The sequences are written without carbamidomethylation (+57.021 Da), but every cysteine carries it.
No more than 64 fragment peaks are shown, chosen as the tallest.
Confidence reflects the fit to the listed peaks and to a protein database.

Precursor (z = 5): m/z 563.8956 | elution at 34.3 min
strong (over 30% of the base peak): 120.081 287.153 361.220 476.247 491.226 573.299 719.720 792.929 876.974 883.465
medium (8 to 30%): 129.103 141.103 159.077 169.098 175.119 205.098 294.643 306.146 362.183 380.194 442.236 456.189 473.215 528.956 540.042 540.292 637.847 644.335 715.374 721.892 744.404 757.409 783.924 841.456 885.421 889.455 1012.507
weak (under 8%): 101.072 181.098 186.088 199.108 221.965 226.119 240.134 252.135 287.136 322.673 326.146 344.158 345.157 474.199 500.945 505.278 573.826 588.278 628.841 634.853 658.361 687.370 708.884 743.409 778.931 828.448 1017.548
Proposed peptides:
- FGTGQPAPTAPRPPGDKKEPAAAPDSVR - high, 99%
Modifications: none
Precursor error: +0.1 ppm
Bond coverage: 15 of 27
Ion assignments: 175.119: y_1 | 361.220: y_3 | 476.247: y_4 | 573.299: y_5 | 287.153: y_5++ | 644.335: y_6 | 322.673: y_6++ | 715.374: y_7 | 883.465: y_9 | 442.236: y_9++ | 1012.507: y_10 | 634.853: y_12++ | 687.370: y_20+++ | 719.720: y_21+++ | 205.098: b_2 | 306.146: b_3 | 491.226: b_5 | 588.278: b_6 | 345.157: b_4-H2O | 473.215: b_5-H2O | 474.199: b_5-NH3 | 141.103: int PA-CO | 159.077: int GT | 169.098: int PA | 181.098: int PT-H2O | 186.088: int GQ | 199.108: int PT | 226.119: int QP | 240.134: int PAA | 252.135: int PPG | 287.136: int TGQ | 344.158: int GTGQ | 101.072: immonium Q | 120.081: immonium F

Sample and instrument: Material from Homo sapiens was analysed. Sample conditions: material: bladder tissue; method: LC-MS/MS, Q Exactive HF. The proteins were cleaved with trypsin. Ions fragmented via HCD.